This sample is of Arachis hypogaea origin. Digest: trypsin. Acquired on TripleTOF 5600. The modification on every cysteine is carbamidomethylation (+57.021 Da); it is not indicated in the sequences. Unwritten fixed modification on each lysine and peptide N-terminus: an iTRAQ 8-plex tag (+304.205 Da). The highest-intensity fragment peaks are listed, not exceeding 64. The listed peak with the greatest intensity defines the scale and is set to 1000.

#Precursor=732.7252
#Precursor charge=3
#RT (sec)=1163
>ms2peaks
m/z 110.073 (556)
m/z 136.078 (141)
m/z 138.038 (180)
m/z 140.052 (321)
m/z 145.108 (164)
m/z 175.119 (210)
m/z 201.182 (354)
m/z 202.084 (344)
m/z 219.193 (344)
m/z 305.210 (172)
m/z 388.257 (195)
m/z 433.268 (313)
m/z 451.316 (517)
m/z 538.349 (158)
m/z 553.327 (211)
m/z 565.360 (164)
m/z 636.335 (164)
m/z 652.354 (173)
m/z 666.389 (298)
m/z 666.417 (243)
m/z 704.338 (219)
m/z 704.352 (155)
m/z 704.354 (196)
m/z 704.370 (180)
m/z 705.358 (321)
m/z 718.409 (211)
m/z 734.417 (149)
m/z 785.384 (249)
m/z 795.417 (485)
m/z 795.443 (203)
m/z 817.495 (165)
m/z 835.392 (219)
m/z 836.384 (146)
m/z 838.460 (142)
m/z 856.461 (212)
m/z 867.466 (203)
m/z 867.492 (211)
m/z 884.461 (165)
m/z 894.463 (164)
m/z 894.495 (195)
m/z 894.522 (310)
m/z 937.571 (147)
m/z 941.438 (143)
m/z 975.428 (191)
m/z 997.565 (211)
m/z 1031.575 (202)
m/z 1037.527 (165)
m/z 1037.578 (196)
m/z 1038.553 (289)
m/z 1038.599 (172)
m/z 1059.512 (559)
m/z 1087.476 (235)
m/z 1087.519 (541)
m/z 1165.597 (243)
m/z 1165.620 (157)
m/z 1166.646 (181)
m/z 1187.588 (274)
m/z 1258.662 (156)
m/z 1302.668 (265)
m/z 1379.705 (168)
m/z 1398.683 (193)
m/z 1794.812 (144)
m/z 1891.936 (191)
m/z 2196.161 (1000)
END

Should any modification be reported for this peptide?
Negative.

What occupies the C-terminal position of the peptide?
Arginine, R.

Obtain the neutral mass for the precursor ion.
2195.154 Da = 3 × (m/z − 1.00728).

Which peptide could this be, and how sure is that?
TFQNVHQGYVTETLVR (secure, 99%)

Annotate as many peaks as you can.
ion	m/z
y1 +R	175.119
y6	718.409
y9 +GYV	1037.578
y10 +Q	1165.620
y11 +H	1302.668
b2 +TF	553.327
b4 +QN	795.443
b5 +V	894.495
b6 +H	1031.575
b9 +QGY	1379.705
precursor	2196.161
H immonium	110.073
Y immonium	136.078
cleaved tag	305.210